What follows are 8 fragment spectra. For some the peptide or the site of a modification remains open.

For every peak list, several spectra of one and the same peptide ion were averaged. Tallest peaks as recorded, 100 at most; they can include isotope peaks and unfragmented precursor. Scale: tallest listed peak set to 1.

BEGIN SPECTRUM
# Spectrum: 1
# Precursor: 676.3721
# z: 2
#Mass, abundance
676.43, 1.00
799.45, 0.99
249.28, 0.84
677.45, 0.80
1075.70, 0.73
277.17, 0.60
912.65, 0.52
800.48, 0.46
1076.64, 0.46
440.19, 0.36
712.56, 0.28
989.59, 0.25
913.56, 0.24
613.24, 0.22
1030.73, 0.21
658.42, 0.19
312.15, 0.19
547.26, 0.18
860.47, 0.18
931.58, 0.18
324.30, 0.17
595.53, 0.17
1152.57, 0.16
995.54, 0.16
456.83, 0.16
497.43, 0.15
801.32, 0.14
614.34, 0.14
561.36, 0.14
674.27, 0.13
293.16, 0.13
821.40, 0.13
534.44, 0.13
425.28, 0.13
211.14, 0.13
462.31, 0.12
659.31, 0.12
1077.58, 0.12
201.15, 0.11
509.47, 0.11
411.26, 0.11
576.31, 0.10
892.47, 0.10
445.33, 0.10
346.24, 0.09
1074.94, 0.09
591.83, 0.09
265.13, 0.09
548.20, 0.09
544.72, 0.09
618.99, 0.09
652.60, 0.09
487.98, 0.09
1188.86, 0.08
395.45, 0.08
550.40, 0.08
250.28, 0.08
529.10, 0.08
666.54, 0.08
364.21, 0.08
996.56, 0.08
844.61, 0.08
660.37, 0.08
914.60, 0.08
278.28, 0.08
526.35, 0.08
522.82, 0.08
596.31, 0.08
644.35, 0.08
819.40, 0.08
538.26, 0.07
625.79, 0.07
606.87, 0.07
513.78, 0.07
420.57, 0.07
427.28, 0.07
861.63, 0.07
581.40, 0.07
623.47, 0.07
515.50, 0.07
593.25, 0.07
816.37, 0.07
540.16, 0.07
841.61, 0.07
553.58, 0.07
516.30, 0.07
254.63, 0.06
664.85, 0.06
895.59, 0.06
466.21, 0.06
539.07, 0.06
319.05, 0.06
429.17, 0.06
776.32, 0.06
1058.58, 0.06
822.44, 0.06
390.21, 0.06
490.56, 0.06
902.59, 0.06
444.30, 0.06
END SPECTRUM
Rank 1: YLYISVSTLHR (0.99)
Fragment matches: y7 at 799.45 | a2 at 249.28 | y9 at 1075.70 | b2 at 277.17 | y8 at 912.65 | y7 13C at 800.48 | y9 13C at 1076.64 | b3 at 440.19 | y6 at 712.56 | y8 13C at 913.56 | y5 at 613.24 | y2 at 312.15 | y8^2+ at 456.83 | y3 at 425.28 | y10 at 1188.86 | y4 at 526.35 | y8-NH3 at 895.59 | y9-NH3 at 1058.58

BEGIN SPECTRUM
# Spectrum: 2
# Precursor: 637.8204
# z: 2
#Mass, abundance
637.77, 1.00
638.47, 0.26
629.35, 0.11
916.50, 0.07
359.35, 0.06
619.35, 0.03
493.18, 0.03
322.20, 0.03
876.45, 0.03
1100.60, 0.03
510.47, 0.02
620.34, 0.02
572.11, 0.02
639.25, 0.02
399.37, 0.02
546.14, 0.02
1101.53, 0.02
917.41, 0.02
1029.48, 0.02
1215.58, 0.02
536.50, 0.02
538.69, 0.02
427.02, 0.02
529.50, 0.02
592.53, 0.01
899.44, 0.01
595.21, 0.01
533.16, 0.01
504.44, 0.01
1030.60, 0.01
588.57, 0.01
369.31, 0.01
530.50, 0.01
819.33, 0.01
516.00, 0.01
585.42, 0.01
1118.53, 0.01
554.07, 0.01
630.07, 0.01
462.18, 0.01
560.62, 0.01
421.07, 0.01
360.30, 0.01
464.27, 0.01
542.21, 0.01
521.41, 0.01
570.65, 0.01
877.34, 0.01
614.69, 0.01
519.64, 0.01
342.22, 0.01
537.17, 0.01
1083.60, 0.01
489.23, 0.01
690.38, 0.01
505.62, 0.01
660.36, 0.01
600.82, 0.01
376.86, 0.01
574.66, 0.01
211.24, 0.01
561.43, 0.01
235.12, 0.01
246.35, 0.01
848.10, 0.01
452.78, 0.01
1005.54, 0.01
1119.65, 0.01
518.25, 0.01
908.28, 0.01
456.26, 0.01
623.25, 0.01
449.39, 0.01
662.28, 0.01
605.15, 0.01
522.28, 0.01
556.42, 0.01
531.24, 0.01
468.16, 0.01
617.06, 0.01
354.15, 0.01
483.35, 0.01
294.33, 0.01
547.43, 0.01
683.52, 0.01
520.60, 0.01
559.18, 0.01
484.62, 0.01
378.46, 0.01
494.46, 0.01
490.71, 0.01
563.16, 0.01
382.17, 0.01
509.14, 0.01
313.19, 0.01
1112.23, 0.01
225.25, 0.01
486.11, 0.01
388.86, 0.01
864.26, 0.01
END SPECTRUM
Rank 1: RLEGEESDLAR (0.99)
Fragment matches: b8 at 916.50 | y3 at 359.35 | y8 at 876.45 | b10 at 1100.60 | b3 at 399.37 | b10 13C at 1101.53 | b8 13C at 917.41 | b9 at 1029.48 | b8-NH3 at 899.44 | b9 13C at 1030.60 | y7 at 819.33 | b5 at 585.42 | y10 at 1118.53 | y3 13C at 360.30 | y8 13C at 877.34 | b10-NH3 at 1083.60 | y6 at 690.38 | y2 at 246.35 | y9 at 1005.54 | y10 13C at 1119.65

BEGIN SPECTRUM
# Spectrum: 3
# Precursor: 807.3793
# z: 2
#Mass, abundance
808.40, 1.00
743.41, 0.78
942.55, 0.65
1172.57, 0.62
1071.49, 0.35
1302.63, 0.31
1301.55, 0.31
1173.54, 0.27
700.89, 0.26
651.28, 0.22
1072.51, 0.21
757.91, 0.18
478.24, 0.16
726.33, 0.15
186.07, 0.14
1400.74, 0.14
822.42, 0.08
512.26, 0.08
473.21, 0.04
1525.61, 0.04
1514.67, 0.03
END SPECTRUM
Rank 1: VNVETEAQQHESSR (0.99)
Fragment matches: y6 or b7 at 743.41 | y8 at 942.55 | y10 at 1172.57 | y9 at 1071.49 | y11 13C at 1302.63 | y11 at 1301.55 | y10 13C at 1173.54 | y12^2+ at 700.89 | y11^2+ at 651.28 | y9 13C at 1072.51 | y13^2+ at 757.91 | y4 at 478.24 | b7-NH3 or y6-NH3 at 726.33 | a2 at 186.07 | y12 at 1400.74 | y13 at 1514.67

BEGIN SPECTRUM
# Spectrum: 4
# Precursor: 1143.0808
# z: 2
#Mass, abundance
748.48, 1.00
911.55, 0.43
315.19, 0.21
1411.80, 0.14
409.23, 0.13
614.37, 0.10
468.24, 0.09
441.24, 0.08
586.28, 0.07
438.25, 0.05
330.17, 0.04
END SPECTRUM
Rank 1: TLSDWDGVWQSVYPLL(+6.02)QSGK (0.60)
Fragment matches: y7 at 748.48 | y8 at 911.55 | y12 at 1411.80 | b5-NH3 at 586.28

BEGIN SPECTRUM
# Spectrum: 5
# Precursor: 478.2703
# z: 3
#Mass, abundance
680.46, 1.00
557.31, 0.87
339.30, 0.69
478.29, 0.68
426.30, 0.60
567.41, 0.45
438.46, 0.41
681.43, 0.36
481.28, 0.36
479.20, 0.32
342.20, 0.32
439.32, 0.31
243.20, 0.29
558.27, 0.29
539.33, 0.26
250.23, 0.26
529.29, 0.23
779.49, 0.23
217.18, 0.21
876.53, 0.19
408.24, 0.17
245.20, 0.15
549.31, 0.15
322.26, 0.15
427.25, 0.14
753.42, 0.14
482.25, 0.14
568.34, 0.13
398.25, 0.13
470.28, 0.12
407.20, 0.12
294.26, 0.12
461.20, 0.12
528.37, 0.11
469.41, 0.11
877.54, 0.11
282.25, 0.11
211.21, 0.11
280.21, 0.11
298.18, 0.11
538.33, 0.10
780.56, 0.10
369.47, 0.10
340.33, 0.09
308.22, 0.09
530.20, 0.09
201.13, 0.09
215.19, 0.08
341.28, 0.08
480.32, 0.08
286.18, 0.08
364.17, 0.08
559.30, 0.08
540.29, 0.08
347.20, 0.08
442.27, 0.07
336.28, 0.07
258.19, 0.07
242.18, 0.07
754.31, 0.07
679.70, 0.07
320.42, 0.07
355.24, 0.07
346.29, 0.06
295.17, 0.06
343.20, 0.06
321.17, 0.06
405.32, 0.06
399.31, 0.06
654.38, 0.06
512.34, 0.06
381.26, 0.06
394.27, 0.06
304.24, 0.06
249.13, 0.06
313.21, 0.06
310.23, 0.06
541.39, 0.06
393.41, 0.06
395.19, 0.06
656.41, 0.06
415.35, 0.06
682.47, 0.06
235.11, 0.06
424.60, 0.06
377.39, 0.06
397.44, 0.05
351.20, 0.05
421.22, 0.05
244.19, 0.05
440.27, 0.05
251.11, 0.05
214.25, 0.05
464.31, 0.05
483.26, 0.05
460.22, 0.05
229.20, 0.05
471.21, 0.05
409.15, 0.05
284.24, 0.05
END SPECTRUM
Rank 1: SPIAGMPVL(+6.02)EVWK (0.99)
Fragment matches: y5 at 680.46 | b6 at 557.31 | b5 at 426.30 | y5 13C at 681.43 | b6 13C at 558.27 | b6-H2O at 539.33 | y6 at 779.49 | y7 at 876.53 | b5-H2O at 408.24 | b5 13C at 427.25 | b8 at 753.42 | a5 at 398.25 | y7 13C at 877.54 | b3-H2O at 280.21 | b3 at 298.18 | y6 13C at 780.56 | b6-H2O 13C at 540.29 | b8 13C at 754.31 | b7 at 654.38 | b4-H2O at 351.20 | b5-H2O 13C at 409.15

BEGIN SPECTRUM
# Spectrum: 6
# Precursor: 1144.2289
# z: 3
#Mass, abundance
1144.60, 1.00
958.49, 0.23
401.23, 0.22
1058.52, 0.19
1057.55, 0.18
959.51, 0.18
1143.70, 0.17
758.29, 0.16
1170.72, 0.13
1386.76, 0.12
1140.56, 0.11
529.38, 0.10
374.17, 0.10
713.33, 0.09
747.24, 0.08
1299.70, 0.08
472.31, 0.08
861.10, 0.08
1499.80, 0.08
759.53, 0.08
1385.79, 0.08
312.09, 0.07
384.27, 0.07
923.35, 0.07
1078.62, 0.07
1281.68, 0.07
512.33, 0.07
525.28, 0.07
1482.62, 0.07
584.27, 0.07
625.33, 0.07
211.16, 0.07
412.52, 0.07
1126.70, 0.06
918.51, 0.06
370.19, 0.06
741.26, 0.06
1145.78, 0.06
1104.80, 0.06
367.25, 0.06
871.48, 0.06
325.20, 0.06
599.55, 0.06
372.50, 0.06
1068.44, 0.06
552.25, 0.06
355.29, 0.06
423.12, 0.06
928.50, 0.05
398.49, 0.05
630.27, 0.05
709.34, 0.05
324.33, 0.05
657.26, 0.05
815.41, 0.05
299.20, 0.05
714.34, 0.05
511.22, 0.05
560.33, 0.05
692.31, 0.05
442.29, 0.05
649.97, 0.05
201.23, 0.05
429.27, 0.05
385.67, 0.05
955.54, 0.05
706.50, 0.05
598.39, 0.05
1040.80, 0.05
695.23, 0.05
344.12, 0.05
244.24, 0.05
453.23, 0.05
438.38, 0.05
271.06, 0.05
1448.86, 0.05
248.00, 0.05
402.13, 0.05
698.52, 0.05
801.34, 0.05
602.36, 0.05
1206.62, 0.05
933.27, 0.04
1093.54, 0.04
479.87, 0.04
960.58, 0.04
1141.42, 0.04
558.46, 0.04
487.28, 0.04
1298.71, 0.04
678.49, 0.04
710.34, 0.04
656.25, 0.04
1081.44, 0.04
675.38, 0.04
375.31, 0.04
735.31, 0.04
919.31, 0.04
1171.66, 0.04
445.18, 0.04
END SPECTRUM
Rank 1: VAQALDDLQN(+0.98)AQNDLASYNSQLVSLQTQPER (0.50) or VAQALDDLQNAQN(+0.98)DLASYNSQLVSLQTQPER (0.45)
Same sequence; the site is what is uncertain.
Fragment matches (first sequence): y8 at 958.49 | y3 at 401.23 | y9 at 1057.55 | y6 at 758.29 | y10 at 1170.72 | b11 at 1140.56 | y4 at 529.38 | b7 at 713.33 | y13 at 1499.80 | y12 at 1385.79 | b4 at 370.19 | y7 at 871.48 | y5 at 630.27 | b3 at 299.20 | b7 13C at 714.34 | y4-H2O at 511.22 | y11^2+ at 649.97 | y3^2+ at 201.23 | b6 at 598.39 | y3 13C at 402.13 | y8^2+ at 479.87 | b11 13C at 1141.42 | y11 at 1298.71 | y10 13C at 1171.66

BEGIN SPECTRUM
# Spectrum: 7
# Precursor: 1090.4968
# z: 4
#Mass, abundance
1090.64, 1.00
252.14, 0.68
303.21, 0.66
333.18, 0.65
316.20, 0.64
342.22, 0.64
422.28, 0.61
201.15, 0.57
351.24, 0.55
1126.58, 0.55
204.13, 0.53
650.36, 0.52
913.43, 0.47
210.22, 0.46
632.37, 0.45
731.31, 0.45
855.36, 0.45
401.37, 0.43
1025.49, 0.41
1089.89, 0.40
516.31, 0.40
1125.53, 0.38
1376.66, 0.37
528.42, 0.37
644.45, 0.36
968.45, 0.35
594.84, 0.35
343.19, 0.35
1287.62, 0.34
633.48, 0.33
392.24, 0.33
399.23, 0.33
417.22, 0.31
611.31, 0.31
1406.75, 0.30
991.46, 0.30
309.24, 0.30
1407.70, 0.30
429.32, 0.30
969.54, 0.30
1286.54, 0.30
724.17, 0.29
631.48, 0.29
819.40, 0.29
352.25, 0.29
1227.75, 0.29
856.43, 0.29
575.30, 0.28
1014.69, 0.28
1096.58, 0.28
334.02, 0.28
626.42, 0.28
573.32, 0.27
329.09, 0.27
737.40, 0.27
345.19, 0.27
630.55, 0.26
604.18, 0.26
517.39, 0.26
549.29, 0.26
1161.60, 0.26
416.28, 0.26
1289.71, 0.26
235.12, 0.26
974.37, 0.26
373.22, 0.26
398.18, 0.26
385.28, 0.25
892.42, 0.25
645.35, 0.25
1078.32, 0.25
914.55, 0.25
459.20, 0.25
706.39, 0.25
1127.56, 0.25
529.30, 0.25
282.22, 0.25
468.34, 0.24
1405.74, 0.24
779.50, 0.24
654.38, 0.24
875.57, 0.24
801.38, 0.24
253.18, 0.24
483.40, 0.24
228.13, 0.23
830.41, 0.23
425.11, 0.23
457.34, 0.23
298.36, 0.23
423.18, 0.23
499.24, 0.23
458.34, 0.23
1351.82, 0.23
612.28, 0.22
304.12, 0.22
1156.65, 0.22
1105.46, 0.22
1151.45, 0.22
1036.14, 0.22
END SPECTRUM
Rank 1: VSIDTSSLQYENDDL(+6.02)MRPDFNNDDYAIAC(+57.02)C(+57.02)VSPMIVGK (0.90)
Fragment matches: y3 at 303.21 | y2 at 204.13 | y7 at 731.31 | b5 at 516.31 | y6 at 644.45 | y6-H2O at 626.42 | y4 at 416.28 | y13 at 1405.74 | y8 at 830.41 | b18^2+ at 1036.14

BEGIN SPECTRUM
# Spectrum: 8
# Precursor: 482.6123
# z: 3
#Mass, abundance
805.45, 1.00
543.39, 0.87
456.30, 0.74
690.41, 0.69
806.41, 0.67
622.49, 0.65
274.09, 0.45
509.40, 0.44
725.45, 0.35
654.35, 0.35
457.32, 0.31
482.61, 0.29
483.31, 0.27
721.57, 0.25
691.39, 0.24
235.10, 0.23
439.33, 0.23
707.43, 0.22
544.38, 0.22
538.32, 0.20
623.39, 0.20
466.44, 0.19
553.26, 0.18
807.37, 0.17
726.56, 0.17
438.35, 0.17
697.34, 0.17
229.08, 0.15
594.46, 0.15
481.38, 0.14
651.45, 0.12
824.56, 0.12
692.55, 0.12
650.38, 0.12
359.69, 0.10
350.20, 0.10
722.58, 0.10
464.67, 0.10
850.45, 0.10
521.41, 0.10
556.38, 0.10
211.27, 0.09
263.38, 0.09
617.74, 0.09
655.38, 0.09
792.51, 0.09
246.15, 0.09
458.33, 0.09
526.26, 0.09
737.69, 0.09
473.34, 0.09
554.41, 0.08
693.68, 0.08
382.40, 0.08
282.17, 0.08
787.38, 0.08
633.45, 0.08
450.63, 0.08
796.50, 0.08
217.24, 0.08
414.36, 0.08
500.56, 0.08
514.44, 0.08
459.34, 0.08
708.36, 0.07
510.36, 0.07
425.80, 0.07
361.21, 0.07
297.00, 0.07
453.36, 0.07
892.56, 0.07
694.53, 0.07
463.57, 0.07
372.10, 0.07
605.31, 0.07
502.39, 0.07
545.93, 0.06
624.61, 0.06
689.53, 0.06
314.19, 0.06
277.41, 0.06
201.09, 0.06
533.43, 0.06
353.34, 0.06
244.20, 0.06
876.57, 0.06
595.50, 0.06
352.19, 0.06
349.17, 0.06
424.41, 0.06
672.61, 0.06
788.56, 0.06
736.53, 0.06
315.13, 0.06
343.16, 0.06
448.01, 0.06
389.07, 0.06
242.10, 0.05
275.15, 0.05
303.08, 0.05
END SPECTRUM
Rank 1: RPIAAIVATSYQR (0.99)
Fragment matches: b6 at 622.49 | b5 at 509.40 | y6 at 725.45 | y5 at 654.35 | b7 at 721.57 | b6 13C at 623.39 | y3 at 466.44 | y4 at 553.26 | y6 13C at 726.56 | b4 at 438.35 | y7 at 824.56 | b7 13C at 722.58 | y5 13C at 655.38 | b8 at 792.51 | y4 13C at 554.41 | b5 13C at 510.36

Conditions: The sample is from Escherichia coli. Spectra were acquired by HCD fragmentation. The fragment scans are low resolution (about ±0.5 m/z).